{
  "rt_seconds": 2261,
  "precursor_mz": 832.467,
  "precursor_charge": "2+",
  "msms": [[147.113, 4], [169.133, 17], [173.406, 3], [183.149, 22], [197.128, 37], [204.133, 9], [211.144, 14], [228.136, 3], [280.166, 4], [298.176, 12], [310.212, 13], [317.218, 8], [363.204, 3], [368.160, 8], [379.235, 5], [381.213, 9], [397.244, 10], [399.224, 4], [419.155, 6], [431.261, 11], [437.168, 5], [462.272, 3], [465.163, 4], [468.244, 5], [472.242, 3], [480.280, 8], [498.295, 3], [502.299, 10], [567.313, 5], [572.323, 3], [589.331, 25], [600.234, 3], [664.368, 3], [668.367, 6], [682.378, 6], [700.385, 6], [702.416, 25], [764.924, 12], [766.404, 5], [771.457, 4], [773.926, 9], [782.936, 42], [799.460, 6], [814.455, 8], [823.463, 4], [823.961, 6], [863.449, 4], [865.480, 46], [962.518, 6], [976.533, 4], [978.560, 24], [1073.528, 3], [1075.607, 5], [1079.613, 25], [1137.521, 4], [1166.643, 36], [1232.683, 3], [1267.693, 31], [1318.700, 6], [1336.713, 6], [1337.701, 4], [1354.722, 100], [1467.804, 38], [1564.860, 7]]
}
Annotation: y1 (147.113); a2 (169.133); internal PI-CO (183.149); b2 (197.128); y2 (204.133); internal PI (211.144); internal NL (228.136); internal PIS-H2O (280.166); internal PIS (298.176); b3 (310.212); y3 (317.218); b4-H2O (379.235); b4 (397.244); internal PIST (399.224); y4 (431.261); b5-H2O (480.280); b5 (498.295); y5 (502.299); b6-H2O (567.313); y6 (589.331); b7-H2O (668.367); y7 (702.416); a8 (771.457); y15-H2O 2+ (773.926); y15 2+ (782.936); b8 (799.460); prec-H2O 2+ (823.463); prec-NH3 2+ (823.961); y8 (865.480); b9 (962.518); y9 (978.560); b10 (1075.607); y10 (1079.613); y11 (1166.643); y12 (1267.693); y13-H2O (1336.713); y13-NH3 (1337.701); y13 (1354.722); y14 (1467.804); y15 (1564.860)
Candidate peptides:
1) VPISTSTLYLSANLGK (secure, 99%)
Modifications: none
Chemical formula: C75H126N18O24
Theoretical neutral mass: 1662.9192 Da
Residues whose order the peaks leave open: none

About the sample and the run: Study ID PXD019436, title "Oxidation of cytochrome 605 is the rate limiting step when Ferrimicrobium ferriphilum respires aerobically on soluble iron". The sample is from Ferrimicrobium acidiphilum DSM 19497. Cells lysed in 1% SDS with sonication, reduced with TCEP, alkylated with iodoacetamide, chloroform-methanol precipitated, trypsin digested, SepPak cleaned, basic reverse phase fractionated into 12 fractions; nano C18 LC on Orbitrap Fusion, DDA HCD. The sample: strain: DSM 19497; material: cells. Digestion was done with trypsin. MS/MS on Orbitrap Fusion, fragmentation by HCD.